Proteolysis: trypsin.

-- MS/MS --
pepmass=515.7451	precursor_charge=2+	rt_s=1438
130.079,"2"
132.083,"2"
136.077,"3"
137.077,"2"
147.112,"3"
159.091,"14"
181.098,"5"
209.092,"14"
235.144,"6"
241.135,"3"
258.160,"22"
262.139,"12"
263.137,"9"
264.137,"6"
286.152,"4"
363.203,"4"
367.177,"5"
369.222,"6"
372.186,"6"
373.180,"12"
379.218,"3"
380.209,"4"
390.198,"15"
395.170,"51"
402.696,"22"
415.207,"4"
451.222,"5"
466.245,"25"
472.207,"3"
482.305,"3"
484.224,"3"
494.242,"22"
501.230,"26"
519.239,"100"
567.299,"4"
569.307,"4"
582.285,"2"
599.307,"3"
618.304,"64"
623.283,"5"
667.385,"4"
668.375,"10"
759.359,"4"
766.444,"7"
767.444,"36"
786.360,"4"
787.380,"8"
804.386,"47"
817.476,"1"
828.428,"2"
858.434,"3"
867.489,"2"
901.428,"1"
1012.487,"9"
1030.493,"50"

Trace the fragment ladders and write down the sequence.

At charge 2+, a precursor m/z of 515.7451 gives a neutral mass of 1029.476 Da.

We read the y series from the C-terminus, starting from water plus a proton (19.018):
y1 147.112: +128.094 = K
y2 262.139: +115.027 = D
y3 390.198: +128.059 = Q
y4 519.239: +129.041 = E
y5 618.304: +99.065 = V
y6 804.386: +186.082 = W
MH+ - last y ion: 226.10 = a gap consistent with E + P

Reading, N- to C-terminus: {226.10}WVEQDK (unresolved stretches are given as masses).

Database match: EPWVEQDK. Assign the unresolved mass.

226.10: EP, 226.095 by calculation
Total: 1029.477 Da calculated, 1029.476 Da from the precursor.

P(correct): 99%
Assignments: 519.239 -> y4, 618.304 -> y5, 395.170 -> b3-H2O, 804.386 -> y6, 501.230 -> y4-H2O, 258.160 -> int. WV-CO, 402.696 -> y6^2, 494.242 -> b4-H2O, 390.198 -> y3, 209.092 -> b2-H2O, 159.091 -> Imm-W, 262.139 -> y2, 372.186 -> y3-H2O, 623.283 -> b5-H2O, 451.222 -> y7^2, 286.152 -> int. WV, 147.112 -> y1